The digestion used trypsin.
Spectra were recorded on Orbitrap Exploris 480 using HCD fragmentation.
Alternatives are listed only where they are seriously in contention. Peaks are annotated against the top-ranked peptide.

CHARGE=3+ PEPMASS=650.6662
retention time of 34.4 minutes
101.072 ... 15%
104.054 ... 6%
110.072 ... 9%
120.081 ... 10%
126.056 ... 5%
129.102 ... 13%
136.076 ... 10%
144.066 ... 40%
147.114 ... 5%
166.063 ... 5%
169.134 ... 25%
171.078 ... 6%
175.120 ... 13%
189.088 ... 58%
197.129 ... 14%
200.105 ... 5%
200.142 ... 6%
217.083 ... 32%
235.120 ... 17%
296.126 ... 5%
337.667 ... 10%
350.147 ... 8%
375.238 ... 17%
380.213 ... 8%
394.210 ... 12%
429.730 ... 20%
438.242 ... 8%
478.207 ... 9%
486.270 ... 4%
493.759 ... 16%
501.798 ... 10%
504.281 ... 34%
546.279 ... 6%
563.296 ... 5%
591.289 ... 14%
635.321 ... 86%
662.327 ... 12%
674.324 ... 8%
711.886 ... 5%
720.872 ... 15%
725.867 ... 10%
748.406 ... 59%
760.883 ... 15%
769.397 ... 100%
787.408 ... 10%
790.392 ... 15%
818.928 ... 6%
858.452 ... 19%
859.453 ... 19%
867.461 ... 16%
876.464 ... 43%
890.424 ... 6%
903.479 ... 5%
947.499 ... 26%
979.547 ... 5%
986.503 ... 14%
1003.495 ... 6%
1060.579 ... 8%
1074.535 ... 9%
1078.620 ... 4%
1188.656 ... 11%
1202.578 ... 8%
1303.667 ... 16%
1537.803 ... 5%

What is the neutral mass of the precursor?
Neutral mass = 3 × (m/z − 1.00728) = 1948.977 Da.

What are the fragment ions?
imm Q at 101.072, imm M at 104.054, imm H at 110.072, int. PV-CO at 169.134, y1 at 175.120, a2 at 189.088, int. PV at 197.129, int. AQ at 200.105, b2 at 217.083, int. PH at 235.120, b3-H2O at 296.126, int. PHD at 350.147, y3 at 375.238, y7-H2O++ at 429.730, int. PHDQ at 478.207, y4-H2O at 486.270, y4 at 504.281, int. PHDQL at 591.289, y5 at 635.321, int. PHDQLA at 662.327, y12++ at 720.872, y6 at 748.406, y13-NH3++ at 760.883, y13++ at 769.397, y14++ at 818.928, y7-H2O at 858.452, y7-H2O iso1 at 859.453, y15++ at 867.461, y7 at 876.464, y8 at 947.499, b9 at 1003.495, y9 at 1060.579, b10 at 1074.535, y10 at 1188.656, b11 at 1202.578, y11 at 1303.667, y13 at 1537.803

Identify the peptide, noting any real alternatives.
DTPVPHDQLAQIMETVR
Confidence: 99%

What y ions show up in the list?
y1, y3, y4, y5, y6, y7, y8, y9, y10, y11, y12, y13, y14 and y15.

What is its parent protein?
Nitroreductase family protein (DVU_1220, Q72CR3, Nitratidesulfovibrio vulgaris), residues 99 to 115.

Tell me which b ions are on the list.
b2, b9, b10 and b11.

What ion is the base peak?
The m/z 769.397 peak is y13++, meaning the last 13 residues (PHDQLAQIMETVR), charge 2+.